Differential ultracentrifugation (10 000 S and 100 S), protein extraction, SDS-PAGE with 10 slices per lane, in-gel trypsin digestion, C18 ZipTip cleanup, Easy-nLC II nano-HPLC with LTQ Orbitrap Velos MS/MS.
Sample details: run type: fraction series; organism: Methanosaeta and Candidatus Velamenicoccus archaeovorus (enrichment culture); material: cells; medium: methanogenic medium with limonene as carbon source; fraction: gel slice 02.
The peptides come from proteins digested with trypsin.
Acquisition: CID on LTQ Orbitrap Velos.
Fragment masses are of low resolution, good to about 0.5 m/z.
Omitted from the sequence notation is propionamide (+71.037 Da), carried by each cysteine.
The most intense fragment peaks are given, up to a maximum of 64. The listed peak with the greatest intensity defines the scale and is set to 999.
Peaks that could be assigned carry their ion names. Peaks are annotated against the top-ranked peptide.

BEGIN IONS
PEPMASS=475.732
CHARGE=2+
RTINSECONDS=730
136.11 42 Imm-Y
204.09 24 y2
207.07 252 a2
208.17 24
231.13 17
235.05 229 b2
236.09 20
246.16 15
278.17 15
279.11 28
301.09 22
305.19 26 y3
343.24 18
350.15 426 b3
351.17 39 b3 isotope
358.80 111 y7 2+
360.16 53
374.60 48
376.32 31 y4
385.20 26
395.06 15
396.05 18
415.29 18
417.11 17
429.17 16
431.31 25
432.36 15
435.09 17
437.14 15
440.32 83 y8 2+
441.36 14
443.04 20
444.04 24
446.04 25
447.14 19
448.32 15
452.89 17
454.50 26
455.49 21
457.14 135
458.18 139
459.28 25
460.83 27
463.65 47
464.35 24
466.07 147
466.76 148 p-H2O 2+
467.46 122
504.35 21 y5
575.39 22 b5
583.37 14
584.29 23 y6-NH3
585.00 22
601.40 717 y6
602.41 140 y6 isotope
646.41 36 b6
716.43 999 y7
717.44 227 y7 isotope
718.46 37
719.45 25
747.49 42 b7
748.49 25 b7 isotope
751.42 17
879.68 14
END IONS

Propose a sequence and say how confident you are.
{"AYDPQATGK": "99%"}

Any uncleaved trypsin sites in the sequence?
The peptide contains none.

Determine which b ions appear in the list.
b2, b3, b5, b6 and b7.

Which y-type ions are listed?
y2, y3, y4, y5, y6, y7 and y8.